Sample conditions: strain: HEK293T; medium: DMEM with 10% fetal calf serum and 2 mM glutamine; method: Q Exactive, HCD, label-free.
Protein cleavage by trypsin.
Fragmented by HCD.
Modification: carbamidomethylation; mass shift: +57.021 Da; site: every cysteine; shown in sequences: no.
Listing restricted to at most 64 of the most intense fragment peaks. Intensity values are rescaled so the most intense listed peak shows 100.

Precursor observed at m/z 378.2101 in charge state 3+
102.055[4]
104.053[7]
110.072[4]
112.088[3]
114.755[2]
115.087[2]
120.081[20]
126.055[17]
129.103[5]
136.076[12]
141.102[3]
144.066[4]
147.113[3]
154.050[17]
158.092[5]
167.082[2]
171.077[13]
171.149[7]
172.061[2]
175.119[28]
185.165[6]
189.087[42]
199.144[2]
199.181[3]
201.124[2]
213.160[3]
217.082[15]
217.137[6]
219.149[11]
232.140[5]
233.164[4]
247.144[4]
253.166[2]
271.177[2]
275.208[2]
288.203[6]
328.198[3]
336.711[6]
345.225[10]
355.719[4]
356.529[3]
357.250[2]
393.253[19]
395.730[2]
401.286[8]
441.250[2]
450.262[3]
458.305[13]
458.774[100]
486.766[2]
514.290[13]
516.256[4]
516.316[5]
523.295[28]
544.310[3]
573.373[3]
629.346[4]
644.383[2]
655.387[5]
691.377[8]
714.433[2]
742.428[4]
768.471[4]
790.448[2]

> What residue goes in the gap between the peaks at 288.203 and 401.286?
They sit 113.083 apart, and that matches leucine or isoleucine (L/I) (residue mass 113.084).

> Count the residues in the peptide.
The peptide is 9 residues long.

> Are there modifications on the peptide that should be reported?
No.

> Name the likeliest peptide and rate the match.
1) SEMLRDIIR [0.99]

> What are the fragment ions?
175.119 [y1]; 288.203 [y2]; 401.286 [y3]; 516.316 [y4]; 336.711 [y5(2+)]; 393.253 [y6(2+)]; 458.774 [y7(2+)]; 523.295 [y8(2+)]; 217.082 [b2]; 158.092 [y1-NH3]; 271.177 [y2-NH3]; 655.387 [y5-NH3]; 328.198 [y5-NH3(2+)]; 768.471 [y6-NH3]; 450.262 [y7-NH3(2+)]; 514.290 [y8-H2O(2+)]; 189.087 [a2]; 516.256 [int MLRD]; 102.055 [imm. E]; 104.053 [imm. M]; 112.088 [imm. R-NH3]